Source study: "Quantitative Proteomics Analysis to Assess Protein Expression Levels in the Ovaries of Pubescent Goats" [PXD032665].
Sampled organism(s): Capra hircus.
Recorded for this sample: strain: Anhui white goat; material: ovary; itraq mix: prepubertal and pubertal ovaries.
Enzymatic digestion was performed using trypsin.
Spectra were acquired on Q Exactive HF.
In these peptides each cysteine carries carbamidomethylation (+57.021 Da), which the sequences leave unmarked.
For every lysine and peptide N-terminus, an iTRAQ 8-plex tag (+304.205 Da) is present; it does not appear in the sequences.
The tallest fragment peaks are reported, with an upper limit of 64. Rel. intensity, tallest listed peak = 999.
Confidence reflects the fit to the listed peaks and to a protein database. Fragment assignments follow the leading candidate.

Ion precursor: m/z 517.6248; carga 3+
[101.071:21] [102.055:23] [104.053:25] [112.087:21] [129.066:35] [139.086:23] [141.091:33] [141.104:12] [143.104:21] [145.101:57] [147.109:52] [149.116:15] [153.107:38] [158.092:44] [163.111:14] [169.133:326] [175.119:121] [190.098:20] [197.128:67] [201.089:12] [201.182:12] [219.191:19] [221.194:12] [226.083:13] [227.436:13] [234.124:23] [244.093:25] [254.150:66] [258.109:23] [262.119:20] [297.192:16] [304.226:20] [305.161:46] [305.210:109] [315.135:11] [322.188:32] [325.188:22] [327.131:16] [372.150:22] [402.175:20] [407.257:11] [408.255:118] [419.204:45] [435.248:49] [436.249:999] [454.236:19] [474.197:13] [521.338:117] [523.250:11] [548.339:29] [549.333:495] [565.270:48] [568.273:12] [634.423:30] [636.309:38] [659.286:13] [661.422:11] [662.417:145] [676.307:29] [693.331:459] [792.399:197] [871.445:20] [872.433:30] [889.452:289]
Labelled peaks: 101.071 -> GA-28 internal; 102.055 -> imm(E); 104.053 -> imm(M); 112.087 -> imm(R-17); 129.066 -> GA internal; 158.092 -> y1-17; 169.133 -> PV-28 internal; 175.119 -> y1; 197.128 -> PV internal; 201.089 -> AE internal; 226.083 -> EN-18 internal; 234.124 -> NF-28 internal; 244.093 -> EN internal; 254.150 -> PVG internal; 258.109 -> GAE internal; 262.119 -> NF internal; 305.161 -> y2-17; 305.210 -> whole tag; 322.188 -> y2; 325.188 -> PVGA internal; 372.150 -> GAEN internal; 408.255 -> a1; 419.204 -> y3-17; 436.249 -> b1; 521.338 -> a2; 549.333 -> b2; 565.270 -> y4; 568.273 -> PVGAEN internal; 634.423 -> a3; 636.309 -> y5; 662.417 -> b3; 676.307 -> y6-17; 693.331 -> y6; 792.399 -> y7; 871.445 -> y8-18; 872.433 -> y8-17; 889.452 -> y8
Putative peptide: MILPVGAENFR
Match probability: 99%
Not ruled out: nothing close
PTMs: only the fixed ones | Molecular formula: C63[13C]7H115N18[15N]O18S | Precursor error: -4.4 ppm | Intensity explained: 88% | Backbone bonds with an ion: 9 of 10 | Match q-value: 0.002